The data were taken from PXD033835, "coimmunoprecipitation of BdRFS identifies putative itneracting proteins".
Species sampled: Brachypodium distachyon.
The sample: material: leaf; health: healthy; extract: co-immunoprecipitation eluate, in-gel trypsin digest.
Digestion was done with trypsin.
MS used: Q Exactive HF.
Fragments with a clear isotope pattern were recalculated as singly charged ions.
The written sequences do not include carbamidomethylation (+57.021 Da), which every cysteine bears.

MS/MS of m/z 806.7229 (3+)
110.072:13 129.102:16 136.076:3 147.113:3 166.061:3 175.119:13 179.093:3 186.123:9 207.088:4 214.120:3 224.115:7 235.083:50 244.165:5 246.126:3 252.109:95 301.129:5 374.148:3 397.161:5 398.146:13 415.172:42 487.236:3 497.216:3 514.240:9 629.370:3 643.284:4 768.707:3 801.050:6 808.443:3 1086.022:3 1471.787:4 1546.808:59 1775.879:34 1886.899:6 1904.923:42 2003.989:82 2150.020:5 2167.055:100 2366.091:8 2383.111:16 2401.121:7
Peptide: NHYVEGGDAGNRENYINQLVR 0.90
Molecular formula: C102H156N34O35; Calculated mass: 2417.1472 Da; Precursor mass error: -0.1 ppm; Matched intensity: 86%; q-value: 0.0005; Order taken from the database: G6-D8, A9-I16, N17-V20
Fragment ions: 110.072 is imm. H, 136.076 is imm. Y, 175.119 is y1, 224.115 is a2, 235.083 is b2-NH3, 252.109 is b2, 301.129 is internal HY, 397.161 is b3-H2O, 398.146 is b3-NH3, 415.172 is b3, 497.216 is b4-NH3, 514.240 is b4, 629.370 is y5, 643.284 is b5, 768.707 is y20 3+, 801.050 is precursor-NH3 3+, 1546.808 is y13, 1775.879 is y16, 1886.899 is y17-H2O, 1904.923 is y17, 2003.989 is y18, 2150.020 is y19-NH3, 2167.055 is y19